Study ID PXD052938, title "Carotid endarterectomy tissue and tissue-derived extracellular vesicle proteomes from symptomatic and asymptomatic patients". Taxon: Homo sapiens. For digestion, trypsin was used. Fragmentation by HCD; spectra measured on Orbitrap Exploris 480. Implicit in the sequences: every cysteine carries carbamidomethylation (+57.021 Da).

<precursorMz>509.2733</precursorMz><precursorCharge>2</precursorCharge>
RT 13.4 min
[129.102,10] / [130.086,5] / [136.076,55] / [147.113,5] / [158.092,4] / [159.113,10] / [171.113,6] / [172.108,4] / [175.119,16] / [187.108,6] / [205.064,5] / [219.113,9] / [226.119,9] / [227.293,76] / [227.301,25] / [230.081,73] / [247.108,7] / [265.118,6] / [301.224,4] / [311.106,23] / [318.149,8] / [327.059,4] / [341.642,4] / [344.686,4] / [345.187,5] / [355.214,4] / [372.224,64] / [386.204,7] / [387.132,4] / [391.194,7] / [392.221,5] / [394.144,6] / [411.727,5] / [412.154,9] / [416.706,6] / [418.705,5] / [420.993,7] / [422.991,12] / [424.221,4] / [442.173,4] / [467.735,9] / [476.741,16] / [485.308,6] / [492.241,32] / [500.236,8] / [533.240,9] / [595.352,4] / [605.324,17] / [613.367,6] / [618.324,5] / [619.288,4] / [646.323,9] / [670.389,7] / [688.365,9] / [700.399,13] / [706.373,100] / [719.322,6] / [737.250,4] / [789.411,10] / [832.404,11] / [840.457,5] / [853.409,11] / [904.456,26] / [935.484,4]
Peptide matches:
#1 LGM(ox)SQIPQK 99%
Calculated monoisotopic mass: 1016.5325 Da
Explained intensity: 22%
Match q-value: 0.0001
Source protein: Utrophin (UTRN, P46939)
Neutral mass: 1016.532 Da
Peak assignments:
129.102 → y1-H2O
130.086 → y1-NH3
147.113 → y1
171.113 → b2
318.149 → b3
372.224 → y3
392.221 → y7-CH4SO++
424.221 → y7++
485.308 → y4
533.240 → b5
613.367 → y5
618.324 → a6
646.323 → b6
700.399 → y6
840.457 → y8-CH4SO
904.456 → y8
Probable second peptide in the scan: YM(ox)TITSER, 2+, precursor 508.74. Ions: y1 175.119, b2 311.106, y3 391.194, b3 412.154, y4 492.241, y5 605.324, y6 706.373, y7 853.409